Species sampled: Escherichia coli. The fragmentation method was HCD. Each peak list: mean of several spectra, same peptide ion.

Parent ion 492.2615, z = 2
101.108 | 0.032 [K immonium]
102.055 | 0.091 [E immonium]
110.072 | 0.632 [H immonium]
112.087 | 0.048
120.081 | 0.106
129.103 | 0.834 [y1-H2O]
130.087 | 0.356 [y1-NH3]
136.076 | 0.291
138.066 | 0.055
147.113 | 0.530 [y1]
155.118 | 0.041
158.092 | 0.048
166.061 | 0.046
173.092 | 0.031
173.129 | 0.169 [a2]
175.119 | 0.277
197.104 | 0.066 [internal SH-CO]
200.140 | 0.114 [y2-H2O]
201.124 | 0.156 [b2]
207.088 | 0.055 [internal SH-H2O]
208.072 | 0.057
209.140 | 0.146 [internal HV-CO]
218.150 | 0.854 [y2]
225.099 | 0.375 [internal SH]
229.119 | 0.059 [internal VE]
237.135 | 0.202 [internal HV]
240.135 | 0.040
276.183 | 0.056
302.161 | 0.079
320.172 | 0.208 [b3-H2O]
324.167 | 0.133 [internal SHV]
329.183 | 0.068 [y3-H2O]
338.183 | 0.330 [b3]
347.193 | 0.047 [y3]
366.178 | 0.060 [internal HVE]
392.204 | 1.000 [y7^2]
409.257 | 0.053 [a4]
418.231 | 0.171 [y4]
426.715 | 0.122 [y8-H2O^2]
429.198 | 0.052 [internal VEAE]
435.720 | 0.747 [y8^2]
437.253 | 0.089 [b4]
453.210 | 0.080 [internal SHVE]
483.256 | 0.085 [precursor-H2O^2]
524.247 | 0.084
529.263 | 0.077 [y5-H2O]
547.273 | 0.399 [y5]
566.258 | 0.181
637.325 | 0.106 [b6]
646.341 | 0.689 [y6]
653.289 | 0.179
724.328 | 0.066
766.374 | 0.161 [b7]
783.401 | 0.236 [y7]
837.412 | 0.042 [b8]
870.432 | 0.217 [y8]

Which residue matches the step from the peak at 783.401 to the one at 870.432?
The spacing comes out at 87.031. That corresponds to serine (S), residue mass 87.032.

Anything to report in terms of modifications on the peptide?
No, none to report.

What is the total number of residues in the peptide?
The peptide is 9 residues long.

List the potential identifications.
1. ISHVEAEAK - 0.99